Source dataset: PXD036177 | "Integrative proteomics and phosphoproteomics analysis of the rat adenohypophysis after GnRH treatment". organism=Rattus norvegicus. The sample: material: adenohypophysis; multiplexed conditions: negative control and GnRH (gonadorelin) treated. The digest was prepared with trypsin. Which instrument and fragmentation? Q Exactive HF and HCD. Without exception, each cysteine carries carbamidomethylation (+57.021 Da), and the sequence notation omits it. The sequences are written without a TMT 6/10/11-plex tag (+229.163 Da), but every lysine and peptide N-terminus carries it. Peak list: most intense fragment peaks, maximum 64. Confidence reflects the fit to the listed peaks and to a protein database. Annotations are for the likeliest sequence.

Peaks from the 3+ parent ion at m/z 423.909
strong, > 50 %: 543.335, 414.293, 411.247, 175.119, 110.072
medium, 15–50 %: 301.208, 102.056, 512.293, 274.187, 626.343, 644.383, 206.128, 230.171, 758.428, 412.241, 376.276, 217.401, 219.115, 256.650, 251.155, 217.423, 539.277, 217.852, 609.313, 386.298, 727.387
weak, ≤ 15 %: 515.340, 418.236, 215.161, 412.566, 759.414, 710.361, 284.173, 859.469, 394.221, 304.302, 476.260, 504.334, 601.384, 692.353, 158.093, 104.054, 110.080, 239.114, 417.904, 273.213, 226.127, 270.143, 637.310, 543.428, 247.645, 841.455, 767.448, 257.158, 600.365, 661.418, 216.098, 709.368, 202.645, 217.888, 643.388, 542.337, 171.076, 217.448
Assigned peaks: 175.119 is y1 +R; 274.187 is y2 +V; 411.247 is y3 +H; 206.128 is y3(2+); 512.293 is y4 +T; 256.650 is y4(2+); 626.343 is y5 +N; 727.387 is y6 +T; 301.208 is b1 +A; 414.293 is b2 +L; 543.335 is b3 +E; 644.383 is b4 +T; 758.428 is b5 +N; 859.469 is b6 +T; 158.093 is y1-NH3; 257.158 is y2-NH3; 394.221 is y3-NH3; 247.645 is y4-H2O(2+); 609.313 is y5-NH3; 710.361 is y6-NH3; 273.213 is a1; 386.298 is a2; 515.340 is a3; 417.904 is precursor-H2O(3+); 418.236 is precursor-NH3(3+); 216.098 is internal-TN; 239.114 is internal-TH; 102.056 is Imm-E; 110.072 is Imm-H; 230.171 is intact tag
Leading candidate: ALETNTHVR
Certainty: 0.99
Mods: only the fixed ones; Chemical formula: C51[13C]4H93N16[15N]O17; Share of listed intensity explained: 73%; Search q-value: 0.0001; From protein: Tropomodulin-2 (Tmod2, P70566); Location: 221-229; Protein's organism: Rattus norvegicus; Stretches of unproven order: none